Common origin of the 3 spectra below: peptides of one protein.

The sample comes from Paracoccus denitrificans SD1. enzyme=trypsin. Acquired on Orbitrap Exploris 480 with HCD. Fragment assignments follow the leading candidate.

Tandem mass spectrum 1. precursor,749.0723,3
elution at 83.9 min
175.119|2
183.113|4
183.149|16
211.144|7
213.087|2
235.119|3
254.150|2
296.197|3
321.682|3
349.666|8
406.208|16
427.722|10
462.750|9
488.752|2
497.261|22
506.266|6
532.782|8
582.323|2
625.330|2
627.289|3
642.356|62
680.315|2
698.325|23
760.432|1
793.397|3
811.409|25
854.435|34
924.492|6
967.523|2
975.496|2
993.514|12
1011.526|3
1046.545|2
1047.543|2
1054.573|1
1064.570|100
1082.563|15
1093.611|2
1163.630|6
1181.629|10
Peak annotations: {"175.119": "y1", "642.356": "y5", "321.682": "y5++", "854.435": "y7", "427.722": "y7++", "967.523": "y8", "1064.570": "y9", "1163.630": "y10", "582.323": "y10++", "1054.573": "y19++", "235.119": "b2", "627.289": "b5", "698.325": "b6", "349.666": "b6++", "811.409": "b7", "406.208": "b7++", "924.492": "b8", "462.750": "b8++", "1011.526": "b9", "506.266": "b9++", "1082.563": "b10", "1181.629": "b11", "625.330": "y5-NH3", "1047.543": "y9-NH3", "680.315": "b6-H2O", "793.397": "b7-H2O", "993.514": "b9-H2O", "497.261": "b9-H2O++", "183.149": "PI-CO internal", "211.144": "PI internal", "213.087": "PD internal"}
Top hit: HPYTQALLSAVPIPDPQLER (0.99)

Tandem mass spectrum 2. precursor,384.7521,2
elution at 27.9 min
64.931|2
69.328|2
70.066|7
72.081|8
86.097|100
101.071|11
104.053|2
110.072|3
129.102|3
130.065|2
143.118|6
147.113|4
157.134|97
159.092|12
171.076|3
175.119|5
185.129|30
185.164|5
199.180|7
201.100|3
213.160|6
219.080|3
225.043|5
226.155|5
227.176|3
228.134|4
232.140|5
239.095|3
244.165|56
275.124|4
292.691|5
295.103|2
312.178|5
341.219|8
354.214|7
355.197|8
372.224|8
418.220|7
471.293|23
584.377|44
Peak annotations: {"147.113": "y1", "244.165": "y2", "372.224": "y3", "471.293": "y4", "584.377": "y5", "292.691": "y5++", "185.129": "b2", "129.102": "y1-H2O", "226.155": "y2-H2O", "354.214": "y3-H2O", "355.197": "y3-NH3", "157.134": "a2", "185.164": "IV-CO internal", "199.180": "LI-CO internal", "213.160": "IV internal", "227.176": "LI internal", "228.134": "VQ internal", "341.219": "IVQ internal", "70.066": "Imm-P", "72.081": "Imm-V", "86.097": "Imm-L/I", "101.071": "Imm-Q"}
Top hit: ALIVQPK (0.99)

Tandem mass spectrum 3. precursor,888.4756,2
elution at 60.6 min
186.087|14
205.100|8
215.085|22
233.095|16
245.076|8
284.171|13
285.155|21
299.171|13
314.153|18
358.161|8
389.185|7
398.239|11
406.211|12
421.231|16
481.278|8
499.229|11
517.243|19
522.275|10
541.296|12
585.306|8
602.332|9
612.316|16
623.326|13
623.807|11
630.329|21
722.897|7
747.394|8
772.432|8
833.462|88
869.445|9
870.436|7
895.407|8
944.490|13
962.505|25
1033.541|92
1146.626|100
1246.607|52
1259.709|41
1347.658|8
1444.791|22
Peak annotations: {"284.171": "y2", "421.231": "y3", "522.275": "y4", "623.326": "y5", "833.462": "y7", "962.505": "y8", "1033.541": "y9", "1146.626": "y10", "1259.709": "y11", "1444.791": "y13", "722.897": "y13++", "772.432": "y14++", "233.095": "b2", "389.185": "b4", "517.243": "b5", "630.329": "b6", "944.490": "y8-H2O", "215.085": "b2-H2O", "314.153": "b3-H2O", "499.229": "b5-H2O", "612.316": "b6-H2O", "205.100": "a2", "602.332": "a6", "186.087": "GQ internal", "285.155": "VGQ internal", "299.171": "GQI internal", "398.239": "VGQI internal"}
Top hit: MTVGQIIAEPLTTHHK (0.99)

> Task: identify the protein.
Oligopeptide/dipeptide ABC transporter, ATPase subunit (Pden_1324, A1B1N5).

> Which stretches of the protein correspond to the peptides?
MTVGQIIAEPLTTHHK (113-128), ALIVQPK (173-179), HPYTQALLSAVPIPDPQLER (253-272).

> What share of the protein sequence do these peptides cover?
The protein has 337 residues and they cover 43 of them (13%).